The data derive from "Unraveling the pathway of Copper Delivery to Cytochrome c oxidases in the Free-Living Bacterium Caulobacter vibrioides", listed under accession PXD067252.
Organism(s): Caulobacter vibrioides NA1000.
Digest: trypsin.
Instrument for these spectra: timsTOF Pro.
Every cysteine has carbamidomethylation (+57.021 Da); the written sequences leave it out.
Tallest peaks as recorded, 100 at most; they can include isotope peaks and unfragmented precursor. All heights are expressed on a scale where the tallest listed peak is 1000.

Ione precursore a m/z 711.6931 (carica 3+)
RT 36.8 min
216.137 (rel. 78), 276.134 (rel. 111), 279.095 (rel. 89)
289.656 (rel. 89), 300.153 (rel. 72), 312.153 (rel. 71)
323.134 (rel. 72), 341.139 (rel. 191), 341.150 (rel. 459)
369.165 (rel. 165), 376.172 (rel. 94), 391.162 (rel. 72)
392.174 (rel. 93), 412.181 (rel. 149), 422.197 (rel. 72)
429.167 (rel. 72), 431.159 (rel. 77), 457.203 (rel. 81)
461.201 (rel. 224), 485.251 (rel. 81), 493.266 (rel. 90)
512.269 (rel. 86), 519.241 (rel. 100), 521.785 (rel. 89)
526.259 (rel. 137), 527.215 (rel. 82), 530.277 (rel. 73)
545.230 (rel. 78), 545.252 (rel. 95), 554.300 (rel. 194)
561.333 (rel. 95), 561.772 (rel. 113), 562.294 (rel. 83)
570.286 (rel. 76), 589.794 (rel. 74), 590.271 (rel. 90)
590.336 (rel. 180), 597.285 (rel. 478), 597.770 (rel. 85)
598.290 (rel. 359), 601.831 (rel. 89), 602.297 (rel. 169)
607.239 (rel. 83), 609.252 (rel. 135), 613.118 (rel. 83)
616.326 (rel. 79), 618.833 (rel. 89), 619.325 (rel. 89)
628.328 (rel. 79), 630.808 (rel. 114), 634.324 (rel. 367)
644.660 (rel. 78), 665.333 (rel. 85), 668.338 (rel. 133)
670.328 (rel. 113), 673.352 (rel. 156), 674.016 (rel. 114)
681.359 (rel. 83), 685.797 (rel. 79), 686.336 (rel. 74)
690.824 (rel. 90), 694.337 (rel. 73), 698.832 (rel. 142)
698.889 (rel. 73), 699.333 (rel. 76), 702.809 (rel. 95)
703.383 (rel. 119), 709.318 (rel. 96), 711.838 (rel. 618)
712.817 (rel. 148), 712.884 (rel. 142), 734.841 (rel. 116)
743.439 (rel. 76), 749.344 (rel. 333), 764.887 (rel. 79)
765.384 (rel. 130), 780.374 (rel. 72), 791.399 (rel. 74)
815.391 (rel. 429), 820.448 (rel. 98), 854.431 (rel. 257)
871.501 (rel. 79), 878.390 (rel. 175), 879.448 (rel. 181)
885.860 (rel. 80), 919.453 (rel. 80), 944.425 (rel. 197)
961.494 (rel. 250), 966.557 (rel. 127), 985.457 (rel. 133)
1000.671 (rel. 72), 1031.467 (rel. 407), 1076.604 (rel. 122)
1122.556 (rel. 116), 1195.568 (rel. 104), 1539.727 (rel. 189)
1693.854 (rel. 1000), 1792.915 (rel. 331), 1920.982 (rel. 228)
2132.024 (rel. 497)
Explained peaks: 300.153 (int. IAD) | 323.134 (b3-H2O+) | 341.150 (b3+) | 422.197 (b4-H2O+) | 634.324 (y6+) | 673.352 (y19+++) | 698.832 (y13++) | 699.333 (y13++ 13C) | 749.344 (y7+) | 919.453 (y9+) | 985.457 (b19-NH3++) | 1539.727 (b15-NH3+) | 1693.854 (y16+) | 1792.915 (y17+) | 1920.982 (y18+)
Candidate: DPQVLIAHPDQGIN[Deamidated]GIADMK
P(correct): 65%
Runners-up: n/a